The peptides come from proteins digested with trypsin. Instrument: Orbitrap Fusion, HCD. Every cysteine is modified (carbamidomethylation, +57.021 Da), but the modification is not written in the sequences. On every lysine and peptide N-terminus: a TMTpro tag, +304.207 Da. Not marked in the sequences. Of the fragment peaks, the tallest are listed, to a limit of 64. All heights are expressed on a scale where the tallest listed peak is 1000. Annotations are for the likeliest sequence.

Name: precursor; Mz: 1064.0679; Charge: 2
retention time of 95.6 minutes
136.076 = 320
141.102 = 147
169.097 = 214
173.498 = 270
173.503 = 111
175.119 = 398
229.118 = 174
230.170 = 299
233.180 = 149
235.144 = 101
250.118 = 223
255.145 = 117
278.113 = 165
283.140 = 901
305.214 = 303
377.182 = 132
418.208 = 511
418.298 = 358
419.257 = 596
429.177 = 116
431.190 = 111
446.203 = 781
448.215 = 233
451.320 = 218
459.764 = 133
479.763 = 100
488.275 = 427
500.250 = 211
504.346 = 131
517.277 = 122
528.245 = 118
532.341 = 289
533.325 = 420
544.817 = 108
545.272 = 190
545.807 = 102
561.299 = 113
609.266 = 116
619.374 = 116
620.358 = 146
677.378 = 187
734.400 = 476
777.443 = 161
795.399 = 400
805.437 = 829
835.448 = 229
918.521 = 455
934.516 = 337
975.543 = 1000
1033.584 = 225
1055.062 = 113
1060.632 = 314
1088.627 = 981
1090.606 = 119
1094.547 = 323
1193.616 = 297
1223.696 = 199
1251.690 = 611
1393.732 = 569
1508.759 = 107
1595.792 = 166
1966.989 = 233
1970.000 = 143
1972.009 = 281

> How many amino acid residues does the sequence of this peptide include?
17 amino acid residues.

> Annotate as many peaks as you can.
175.119 [y1]; 305.214 [whole tag]; 419.257 [b1]; 431.190 [y4-NH3]; 448.215 [y4]; 504.346 [a2]; 532.341 [b2]; 561.299 [y5]; 619.374 [b3]; 734.400 [b4]; 795.399 [y7]; 835.448 [b5]; 934.516 [b6]; 1033.584 [b7]; 1055.062 [parent-H2O++]; 1090.606 [b8]; 1094.547 [y10]; 1193.616 [y11]; 1393.732 [y13]; 1508.759 [y14]; 1595.792 [y15]

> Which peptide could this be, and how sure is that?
{"NLSDTVVGLESFIGSER": 0.99}

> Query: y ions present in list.
y1, y4, y5, y7, y10, y11, y13, y14 and y15.

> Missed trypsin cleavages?
It has none.

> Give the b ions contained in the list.
b1, b2, b3, b4, b5, b6, b7 and b8.

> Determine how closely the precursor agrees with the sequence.
Referenced to the computed m/z of 1064.0663, the error is +1.5 ppm.